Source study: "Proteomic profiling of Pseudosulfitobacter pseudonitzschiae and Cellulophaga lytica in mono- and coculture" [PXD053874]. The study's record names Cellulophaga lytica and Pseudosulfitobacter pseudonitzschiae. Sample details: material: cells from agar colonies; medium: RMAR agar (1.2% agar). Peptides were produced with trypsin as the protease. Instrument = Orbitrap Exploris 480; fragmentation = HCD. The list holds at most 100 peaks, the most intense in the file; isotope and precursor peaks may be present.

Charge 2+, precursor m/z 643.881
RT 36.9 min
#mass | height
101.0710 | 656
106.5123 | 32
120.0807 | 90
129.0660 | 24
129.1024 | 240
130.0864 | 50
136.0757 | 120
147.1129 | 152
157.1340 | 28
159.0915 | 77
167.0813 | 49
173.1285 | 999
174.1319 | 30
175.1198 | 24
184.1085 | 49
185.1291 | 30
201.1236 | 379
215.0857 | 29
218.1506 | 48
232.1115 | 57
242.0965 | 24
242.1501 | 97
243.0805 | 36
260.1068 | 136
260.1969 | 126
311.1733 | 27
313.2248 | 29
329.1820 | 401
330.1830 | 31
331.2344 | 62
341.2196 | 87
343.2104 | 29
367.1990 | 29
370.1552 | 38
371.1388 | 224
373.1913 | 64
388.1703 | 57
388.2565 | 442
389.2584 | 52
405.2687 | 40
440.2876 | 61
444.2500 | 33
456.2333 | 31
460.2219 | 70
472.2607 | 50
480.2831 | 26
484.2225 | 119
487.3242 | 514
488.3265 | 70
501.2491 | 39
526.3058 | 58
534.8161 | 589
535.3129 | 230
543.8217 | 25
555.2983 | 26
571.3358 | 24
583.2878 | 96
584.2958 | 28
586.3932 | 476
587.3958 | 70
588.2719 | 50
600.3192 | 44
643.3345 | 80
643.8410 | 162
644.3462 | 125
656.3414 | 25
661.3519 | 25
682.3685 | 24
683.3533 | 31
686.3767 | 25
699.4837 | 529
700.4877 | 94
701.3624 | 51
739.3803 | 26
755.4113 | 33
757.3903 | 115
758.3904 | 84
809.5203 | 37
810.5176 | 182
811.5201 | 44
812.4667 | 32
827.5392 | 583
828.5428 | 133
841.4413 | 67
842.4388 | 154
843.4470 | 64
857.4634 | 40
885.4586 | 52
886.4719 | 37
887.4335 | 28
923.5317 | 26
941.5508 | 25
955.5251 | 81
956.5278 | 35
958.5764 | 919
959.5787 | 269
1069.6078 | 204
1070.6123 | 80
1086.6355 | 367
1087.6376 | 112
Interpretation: SLQMQLVVGALK, 0.99
Mods: none | Explained intensity: 69% | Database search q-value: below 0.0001 | Protein match: 8-amino-7-oxononanoate synthase (Celly_2722, F0RAH6) | Organism: Cellulophaga lytica | Residues the ladder does not order: S1-L2
Explained peaks: 147.1129 y1+, 260.1969 y2+, 331.2344 y3+, 388.2565 y4+, 487.3242 y5+, 586.3932 y6+, 699.4837 y7+, 827.5392 y8+, 958.5764 y9+, 1086.6355 y10+, 543.8217 y10++, 201.1236 b2+, 329.1820 b3+, 460.2219 b4+, 701.3624 b6+, 129.1024 y1-H2O+, 130.0864 y1-NH3+, 313.2248 y3-H2O+, 941.5508 y9-NH3+, 1069.6078 y10-NH3+, 311.1733 b3-H2O+, 683.3533 b6-H2O+, 173.1285 a2+, 129.0660 internal GA, 157.1340 internal AL-CO, 185.1291 internal AL, 232.1115 internal QM-CO, 242.1501 internal LQ, 260.1068 internal QM, 341.2196 internal QLV, 373.1913 internal LQM, 440.2876 internal QLVV, 472.2607 internal MQLV, 501.2491 internal LQMQ, 101.0710 Q immonium, 174.1319 a2+ iso1, 330.1830 b3+ iso1, 389.2584 y4+ iso1, 488.3265 y5+ iso1, 587.3958 y6+ iso1, 700.4877 y7+ iso1, 828.5428 y8+ iso1, 959.5787 y9+ iso1, 1070.6123 y10-NH3+ iso1, 1087.6376 y10+ iso1